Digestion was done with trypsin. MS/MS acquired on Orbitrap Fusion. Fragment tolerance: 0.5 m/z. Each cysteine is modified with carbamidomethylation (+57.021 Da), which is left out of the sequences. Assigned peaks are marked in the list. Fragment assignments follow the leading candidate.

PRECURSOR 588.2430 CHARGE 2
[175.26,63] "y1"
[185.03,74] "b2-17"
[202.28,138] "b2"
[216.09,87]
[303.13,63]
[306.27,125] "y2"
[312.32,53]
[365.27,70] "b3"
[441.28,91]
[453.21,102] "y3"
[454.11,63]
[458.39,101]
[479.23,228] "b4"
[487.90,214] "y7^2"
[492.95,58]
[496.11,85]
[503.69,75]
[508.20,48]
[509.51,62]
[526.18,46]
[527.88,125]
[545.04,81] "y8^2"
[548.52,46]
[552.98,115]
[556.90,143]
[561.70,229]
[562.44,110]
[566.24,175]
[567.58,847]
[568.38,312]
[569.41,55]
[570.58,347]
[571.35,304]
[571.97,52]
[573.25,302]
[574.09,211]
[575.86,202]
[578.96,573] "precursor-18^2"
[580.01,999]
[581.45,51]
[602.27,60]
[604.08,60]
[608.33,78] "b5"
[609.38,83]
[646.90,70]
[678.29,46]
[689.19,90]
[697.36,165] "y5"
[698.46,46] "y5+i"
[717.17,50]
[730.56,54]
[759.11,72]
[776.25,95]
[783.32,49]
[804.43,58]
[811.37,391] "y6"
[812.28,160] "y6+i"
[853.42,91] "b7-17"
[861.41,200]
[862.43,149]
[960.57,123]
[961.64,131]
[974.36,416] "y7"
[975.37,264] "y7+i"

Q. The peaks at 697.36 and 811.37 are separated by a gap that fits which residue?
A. The spacing of 114.01 matches asparagine (N), whose residue mass is 114.04.

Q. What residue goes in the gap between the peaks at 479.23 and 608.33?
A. The separation is 129.10, consistent with glutamate (E) at residue mass 129.04.

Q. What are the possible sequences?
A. SNYNEDFMR
Est. probability: 0.99

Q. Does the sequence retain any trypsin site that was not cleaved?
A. There are none.